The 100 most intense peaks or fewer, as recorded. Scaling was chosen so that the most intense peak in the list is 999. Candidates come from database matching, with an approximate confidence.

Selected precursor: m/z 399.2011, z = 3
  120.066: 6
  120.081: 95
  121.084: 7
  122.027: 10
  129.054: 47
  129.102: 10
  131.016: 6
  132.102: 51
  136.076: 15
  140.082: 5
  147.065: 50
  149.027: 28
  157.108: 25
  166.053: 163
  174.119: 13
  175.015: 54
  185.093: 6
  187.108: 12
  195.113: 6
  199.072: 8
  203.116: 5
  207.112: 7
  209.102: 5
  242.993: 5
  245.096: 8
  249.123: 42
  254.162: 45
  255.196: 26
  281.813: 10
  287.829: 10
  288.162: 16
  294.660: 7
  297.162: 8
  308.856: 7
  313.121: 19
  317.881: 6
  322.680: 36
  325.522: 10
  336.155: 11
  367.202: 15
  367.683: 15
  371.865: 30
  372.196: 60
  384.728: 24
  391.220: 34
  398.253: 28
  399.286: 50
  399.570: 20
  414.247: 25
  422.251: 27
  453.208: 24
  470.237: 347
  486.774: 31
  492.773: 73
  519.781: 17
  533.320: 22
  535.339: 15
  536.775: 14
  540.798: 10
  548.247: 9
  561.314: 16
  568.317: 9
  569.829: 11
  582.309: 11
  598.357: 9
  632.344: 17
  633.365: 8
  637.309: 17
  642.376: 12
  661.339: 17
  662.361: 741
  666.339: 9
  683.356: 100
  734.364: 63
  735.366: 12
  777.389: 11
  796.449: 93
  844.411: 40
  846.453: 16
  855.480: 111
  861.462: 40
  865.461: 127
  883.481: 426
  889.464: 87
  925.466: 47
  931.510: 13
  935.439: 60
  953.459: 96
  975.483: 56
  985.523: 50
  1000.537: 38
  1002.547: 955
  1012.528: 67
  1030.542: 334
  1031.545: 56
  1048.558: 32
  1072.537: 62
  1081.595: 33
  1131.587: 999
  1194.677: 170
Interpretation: RPTDGRLSFM[+15.9949] (prob. 99%)
Mods: oxidation on M10
Explained intensity: 55%
Cleavages seen: 6 of 9
Organism: Homo sapiens
Neutral mass: 1194.581 Da
Order not shown by the fragments: R1-P2, T3-D4, G5-R6
Fragment annotation:
| m/z | ion |
|---|---|
| 120.081 | imm F |
| 121.084 | imm F isotope |
| 166.053 | y1 |
| 249.123 | y2-CH4SO |
| 254.162 | b2 |
| 313.121 | y2 |
| 336.155 | y3-CH4SO |
| 414.247 | int(GRLS) |
| 453.208 | b4-NH3 |
| 470.237 | b4 |
| 662.361 | y6-CH4SO |
| 666.339 | b6-NH3 |
| 683.356 | b6 |
| 777.389 | y7-CH4SO |
| 796.449 | b7 |
| 855.480 | a8 |
| 865.461 | b8-H2O |
| 883.481 | b8 |
| 1002.547 | a9 |
| 1012.528 | b9-H2O |
| 1030.542 | b9 |
| 1031.545 | b9 isotope |

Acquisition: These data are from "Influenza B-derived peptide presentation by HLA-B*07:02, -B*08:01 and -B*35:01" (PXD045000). Derived from Homo sapiens. Experimental condition: strain: C1R.B*07:02; material: B-lymphoblastoid cells; genotype: transfected with HLA-B*07:02; treatment: uninfected; extract: HLA class I peptides immunopurified with W6/32 antibody; fraction: pool 8. A protease was not used on the sample before the peptides were measured. What were the spectra measured on? Q Exactive.